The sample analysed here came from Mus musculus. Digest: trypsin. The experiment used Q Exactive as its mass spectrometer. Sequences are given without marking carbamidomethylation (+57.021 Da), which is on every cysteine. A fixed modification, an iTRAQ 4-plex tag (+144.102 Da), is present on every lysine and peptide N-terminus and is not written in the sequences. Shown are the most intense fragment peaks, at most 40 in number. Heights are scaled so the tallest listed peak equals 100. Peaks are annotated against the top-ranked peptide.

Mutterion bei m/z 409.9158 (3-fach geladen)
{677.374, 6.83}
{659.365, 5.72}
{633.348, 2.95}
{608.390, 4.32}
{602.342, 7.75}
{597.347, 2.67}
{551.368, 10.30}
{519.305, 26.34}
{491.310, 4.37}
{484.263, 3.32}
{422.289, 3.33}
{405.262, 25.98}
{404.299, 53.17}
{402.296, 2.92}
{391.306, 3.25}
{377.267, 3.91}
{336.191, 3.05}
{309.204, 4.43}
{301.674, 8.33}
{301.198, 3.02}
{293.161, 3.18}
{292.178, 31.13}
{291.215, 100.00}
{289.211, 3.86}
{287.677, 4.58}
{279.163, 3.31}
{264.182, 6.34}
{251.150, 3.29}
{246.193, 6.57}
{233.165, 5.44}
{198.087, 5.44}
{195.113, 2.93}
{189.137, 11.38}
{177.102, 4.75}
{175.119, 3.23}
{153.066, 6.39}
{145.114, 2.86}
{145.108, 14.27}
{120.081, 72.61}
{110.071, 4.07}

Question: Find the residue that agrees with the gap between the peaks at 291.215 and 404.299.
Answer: gap=113.084; residue=leucine or isoleucine (L/I); residue mass=113.084

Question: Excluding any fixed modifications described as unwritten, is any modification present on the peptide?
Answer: Negative.

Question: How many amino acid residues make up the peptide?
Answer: Its length is 8 residues.

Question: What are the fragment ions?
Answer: y1 +K at 291.215, y2 +L at 404.299, y3 +F at 551.368, b2 +LF at 405.262, b3 +N at 519.305, b5 +GT at 677.374, b5-H2O at 659.365, a2 at 377.267, a3 at 491.310, F immonium at 120.081, tag ion at 145.108

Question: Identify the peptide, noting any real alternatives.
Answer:
* LFNGTFLK (prob. 95%)

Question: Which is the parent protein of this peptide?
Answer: Vacuolar fusion protein CCZ1 homolog (Ccz1, Q8C1Y8), residues 145 to 152.

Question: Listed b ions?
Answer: b2, b3 and b5.